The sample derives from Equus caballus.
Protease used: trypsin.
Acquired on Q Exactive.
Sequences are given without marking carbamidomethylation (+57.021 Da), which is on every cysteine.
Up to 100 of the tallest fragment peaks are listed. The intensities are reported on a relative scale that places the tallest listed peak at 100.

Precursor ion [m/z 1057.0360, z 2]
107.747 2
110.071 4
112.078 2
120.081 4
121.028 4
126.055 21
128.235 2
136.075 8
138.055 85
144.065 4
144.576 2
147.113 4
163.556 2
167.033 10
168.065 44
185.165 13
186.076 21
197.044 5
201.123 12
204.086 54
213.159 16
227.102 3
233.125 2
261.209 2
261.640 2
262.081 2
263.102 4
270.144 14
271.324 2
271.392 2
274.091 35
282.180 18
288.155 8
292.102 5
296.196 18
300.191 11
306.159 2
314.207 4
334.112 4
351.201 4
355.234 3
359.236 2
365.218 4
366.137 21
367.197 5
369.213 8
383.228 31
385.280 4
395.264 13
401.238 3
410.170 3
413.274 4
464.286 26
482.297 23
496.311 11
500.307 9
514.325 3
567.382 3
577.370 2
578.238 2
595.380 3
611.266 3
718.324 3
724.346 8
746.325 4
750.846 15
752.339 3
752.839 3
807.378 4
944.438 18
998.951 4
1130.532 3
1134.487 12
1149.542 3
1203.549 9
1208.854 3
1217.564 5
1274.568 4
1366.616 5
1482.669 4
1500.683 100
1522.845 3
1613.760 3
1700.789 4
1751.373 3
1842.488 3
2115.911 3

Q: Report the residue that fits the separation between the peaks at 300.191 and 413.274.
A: The match is leucine or isoleucine (L/I): gap 113.083, residue mass 113.084.

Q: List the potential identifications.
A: IVSLSLPEGSSVGYLEDGYK 0.99

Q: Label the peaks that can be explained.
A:
Y immonium	136.075
y1	147.113
a2	185.165
b2	213.159
internal-SLS-H2O	270.144
b3-H2O	282.180
internal-SLS	288.155
internal-LSL-H2O	296.196
b3	300.191
internal-LSL	314.207
y3	367.197
a4	385.280
b4-H2O	395.264
internal-SLSL	401.238
b4	413.274
b5-H2O	482.297
b5	500.307
b6-H2O	595.380
y5	611.266
y6	724.346
y14++	750.846
y15++	807.378
y8	944.438
y10	1130.532
y11	1217.564
y14-H2O	1482.669
y14	1500.683
y15	1613.760
y16	1700.789

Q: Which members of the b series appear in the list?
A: b2, b3, b4 and b5.

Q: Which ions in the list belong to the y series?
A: y1, y3, y5, y6, y8, y10, y11, y14, y15 and y16.